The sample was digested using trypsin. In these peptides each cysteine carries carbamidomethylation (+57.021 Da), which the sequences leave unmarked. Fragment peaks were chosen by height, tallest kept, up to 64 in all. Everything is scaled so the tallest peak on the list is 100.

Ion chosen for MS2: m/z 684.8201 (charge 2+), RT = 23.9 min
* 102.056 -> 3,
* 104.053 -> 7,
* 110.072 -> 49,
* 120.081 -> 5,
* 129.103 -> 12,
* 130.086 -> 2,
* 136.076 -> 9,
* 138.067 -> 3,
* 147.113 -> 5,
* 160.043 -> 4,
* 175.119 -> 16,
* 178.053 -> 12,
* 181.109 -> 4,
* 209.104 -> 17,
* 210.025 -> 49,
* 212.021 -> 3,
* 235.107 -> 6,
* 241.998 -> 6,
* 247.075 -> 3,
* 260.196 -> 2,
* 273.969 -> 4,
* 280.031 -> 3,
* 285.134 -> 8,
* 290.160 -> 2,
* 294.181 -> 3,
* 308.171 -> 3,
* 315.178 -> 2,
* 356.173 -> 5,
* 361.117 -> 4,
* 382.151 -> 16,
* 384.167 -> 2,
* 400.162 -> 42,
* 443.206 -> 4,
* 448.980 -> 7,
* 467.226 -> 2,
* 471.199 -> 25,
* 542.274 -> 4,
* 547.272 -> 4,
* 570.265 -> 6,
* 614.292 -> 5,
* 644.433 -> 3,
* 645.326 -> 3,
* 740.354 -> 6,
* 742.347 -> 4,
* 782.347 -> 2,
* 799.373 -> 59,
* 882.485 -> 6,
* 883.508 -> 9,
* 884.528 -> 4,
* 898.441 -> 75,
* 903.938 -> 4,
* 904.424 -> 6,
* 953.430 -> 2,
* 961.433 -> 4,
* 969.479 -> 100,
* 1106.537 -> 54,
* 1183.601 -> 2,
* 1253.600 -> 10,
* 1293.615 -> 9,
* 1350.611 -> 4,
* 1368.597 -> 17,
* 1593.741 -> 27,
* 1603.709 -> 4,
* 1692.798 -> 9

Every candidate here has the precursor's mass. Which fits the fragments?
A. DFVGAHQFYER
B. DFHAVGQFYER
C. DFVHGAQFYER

B
Matched ions (b and y): 6 for A, 12 for B and 6 for C.

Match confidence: 0.99
Interpreted peaks:
102.06: immonium E
110.07: immonium H
120.08: immonium F
136.08: immonium Y
175.12: y1
181.11: internal-HA-CO
209.10: internal-HA
235.11: a2
285.13: internal-FH
308.17: internal-HAV
356.17: internal-FHA
382.15: b3-H2O
400.16: b3
443.21: a4
467.23: y3
471.20: b4
542.27: a5
570.27: b5
614.29: y4
742.35: y5
782.35: y6-NH3
799.37: y6
898.44: y7
969.48: y8
1106.54: y9
1253.60: y10